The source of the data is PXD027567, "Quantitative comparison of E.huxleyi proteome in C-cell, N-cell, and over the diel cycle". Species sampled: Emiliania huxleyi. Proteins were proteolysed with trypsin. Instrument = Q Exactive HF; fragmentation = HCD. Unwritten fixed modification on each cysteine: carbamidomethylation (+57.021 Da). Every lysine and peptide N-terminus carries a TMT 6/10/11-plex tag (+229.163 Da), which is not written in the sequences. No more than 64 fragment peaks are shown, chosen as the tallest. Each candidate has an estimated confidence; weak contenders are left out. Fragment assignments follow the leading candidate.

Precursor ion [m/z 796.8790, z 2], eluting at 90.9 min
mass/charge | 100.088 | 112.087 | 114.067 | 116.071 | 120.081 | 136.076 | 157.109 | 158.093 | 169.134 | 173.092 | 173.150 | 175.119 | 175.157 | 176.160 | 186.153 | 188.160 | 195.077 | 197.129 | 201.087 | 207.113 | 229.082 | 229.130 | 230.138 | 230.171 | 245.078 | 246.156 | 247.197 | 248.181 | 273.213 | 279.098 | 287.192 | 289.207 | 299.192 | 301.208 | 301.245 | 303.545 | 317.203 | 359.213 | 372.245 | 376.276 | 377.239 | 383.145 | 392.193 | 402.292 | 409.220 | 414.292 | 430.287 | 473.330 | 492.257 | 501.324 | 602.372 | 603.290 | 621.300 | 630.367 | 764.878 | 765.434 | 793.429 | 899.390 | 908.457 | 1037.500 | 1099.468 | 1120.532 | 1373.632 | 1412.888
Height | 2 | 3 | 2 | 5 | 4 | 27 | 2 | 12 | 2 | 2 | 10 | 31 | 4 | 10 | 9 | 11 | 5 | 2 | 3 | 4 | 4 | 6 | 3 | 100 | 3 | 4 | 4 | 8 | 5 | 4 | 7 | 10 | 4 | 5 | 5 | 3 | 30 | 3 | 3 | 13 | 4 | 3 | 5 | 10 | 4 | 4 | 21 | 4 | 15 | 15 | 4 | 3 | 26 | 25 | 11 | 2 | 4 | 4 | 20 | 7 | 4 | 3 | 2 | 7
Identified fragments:
| m/z | ion |
|---|---|
| 175.119 | y1 +R |
| 246.156 | y2 +A |
| 409.220 | y3 +Y |
| 317.203 | b1 +S |
| 430.287 | b2 +L |
| 501.324 | b3 +A |
| 630.367 | b4 +E |
| 793.429 | b5 +Y |
| 908.457 | b6 +D |
| 1037.500 | b7 +E |
| 157.109 | y1-H2O |
| 158.093 | y1-NH3 |
| 229.130 | y2-NH3 |
| 392.193 | y3-NH3 |
| 492.257 | y4-CH4SO |
| 621.300 | y5-CH4SO |
| 899.390 | y7-CH4SO |
| 1099.468 | y9-CH4SO |
| 1120.532 | b8-CH4SO |
| 289.207 | a1 |
| 402.292 | a2 |
| 473.330 | a3 |
| 602.372 | a4 |
| 765.434 | a5 |
| 764.878 | precursor-CH4SO++ |
| 173.092 | int(AE-CO) |
| 201.087 | int(AE) |
| 245.078 | int(DE) |
| 279.098 | int(YD) |
| 112.087 | Imm-R-NH3 |
| 136.076 | Imm-Y |
| 230.171 | intact tag |
Interpretation: SLAEYDEM(ox)YAR
Est. probability: 0.99
Backbone bonds with an ion: 10 of 10 | Protein: Acetyl-coenzyme A synthetase (EMIHUDRAFT_451133, R1CA29) | Position in protein: 62-72 | Stretches of unproven order: none